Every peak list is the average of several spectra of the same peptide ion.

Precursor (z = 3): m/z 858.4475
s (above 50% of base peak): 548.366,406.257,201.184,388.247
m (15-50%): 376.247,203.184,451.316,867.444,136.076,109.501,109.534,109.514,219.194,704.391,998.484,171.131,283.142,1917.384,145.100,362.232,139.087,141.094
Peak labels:
548.37	y2
406.26	b1
451.32	y1
867.44	b5
136.08	Imm-Y
998.48	b6
283.14	int(NPA)
Call: (itraq8)-TPNSYMLQQFDNPANPK(itraq8)
Match confidence: 90%
Modifications: an iTRAQ 8-plex tag on the N-terminus and an iTRAQ 8-plex tag on K17 | Monoisotopic mass: 2572.3205 Da | Intensity explained: 41% | Bonds covered: 5 of 16 | From protein: Cysteine synthase, chloroplastic/chromoplastic (OASB, P47999) | Protein positions: 209-225 | Taxon: Arabidopsis thaliana | Order not fixed by the main ion series: P2-Y5, L7-N15

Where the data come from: This sample is of Arabidopsis thaliana origin. Fragmentation = HCD.